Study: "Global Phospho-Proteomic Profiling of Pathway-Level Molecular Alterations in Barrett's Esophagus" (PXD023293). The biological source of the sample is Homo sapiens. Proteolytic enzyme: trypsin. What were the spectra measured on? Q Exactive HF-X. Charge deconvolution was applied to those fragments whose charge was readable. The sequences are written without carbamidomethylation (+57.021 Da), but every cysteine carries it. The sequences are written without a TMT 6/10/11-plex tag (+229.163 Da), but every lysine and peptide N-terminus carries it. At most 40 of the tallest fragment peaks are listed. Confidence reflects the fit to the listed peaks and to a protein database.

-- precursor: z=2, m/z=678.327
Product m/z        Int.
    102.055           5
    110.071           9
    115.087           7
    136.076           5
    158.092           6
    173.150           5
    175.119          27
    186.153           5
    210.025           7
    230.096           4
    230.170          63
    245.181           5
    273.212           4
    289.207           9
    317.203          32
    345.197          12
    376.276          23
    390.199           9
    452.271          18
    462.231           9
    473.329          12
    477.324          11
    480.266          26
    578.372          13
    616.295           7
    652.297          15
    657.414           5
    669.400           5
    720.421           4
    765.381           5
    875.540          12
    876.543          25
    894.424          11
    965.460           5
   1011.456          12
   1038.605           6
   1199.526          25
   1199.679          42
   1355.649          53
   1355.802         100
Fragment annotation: Imm-E = 102.055 | y1-NH3 = 158.092 | y1 = 175.119 | intact tag = 230.170 | a1 = 317.203 | b1 = 345.197 | y4 = 462.231 | b3 = 652.297 | b4 = 765.381 | b5 = 894.424 | b6 = 965.460 | y8 = 1011.456 | precursor = 1355.649
Top candidate: DFCIEASER - 0.99
PTMs: only the fixed ones; Elemental formula: C54[13C]4H91N14[15N]O20S; Intensity explained: 39%; Bonds covered: 6 of 8; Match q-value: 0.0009; Protein: 182 kDa tankyrase-1-binding protein (TNKS1BP1, Q9C0C2); Protein positions: 1112-1120; Order not fixed by the main ion series: F2-C3, S7-E8